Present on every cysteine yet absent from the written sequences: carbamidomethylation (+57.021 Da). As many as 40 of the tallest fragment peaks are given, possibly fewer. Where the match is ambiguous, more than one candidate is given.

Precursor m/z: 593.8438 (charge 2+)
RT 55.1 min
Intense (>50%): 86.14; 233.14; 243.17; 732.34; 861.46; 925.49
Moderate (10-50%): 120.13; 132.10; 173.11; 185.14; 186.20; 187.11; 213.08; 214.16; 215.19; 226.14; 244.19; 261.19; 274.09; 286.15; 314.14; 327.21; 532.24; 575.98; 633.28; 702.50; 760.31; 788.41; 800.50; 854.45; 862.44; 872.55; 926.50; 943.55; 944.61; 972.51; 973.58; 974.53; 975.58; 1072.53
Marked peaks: 274.09 [y2 +VR], 732.34 [y7], 861.46 [y8 +E], 974.53 [y9 +I], 213.08 [b2 +VL], 185.14 [a2], 86.14 [immonium L/I], 862.44 [y8 isotope], 975.58 [y9 isotope]
Sequence: VLIEGSINSVR
Posterior probability: 0.75

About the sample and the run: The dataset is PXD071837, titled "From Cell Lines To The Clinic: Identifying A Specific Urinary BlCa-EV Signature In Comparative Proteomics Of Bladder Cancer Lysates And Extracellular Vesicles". The sample derives from Homo sapiens. Digested with trypsin. Instrument: Orbitrap Eclipse; fragmentation: HCD. Fragments were measured at unit resolution, so match them within 0.5 m/z.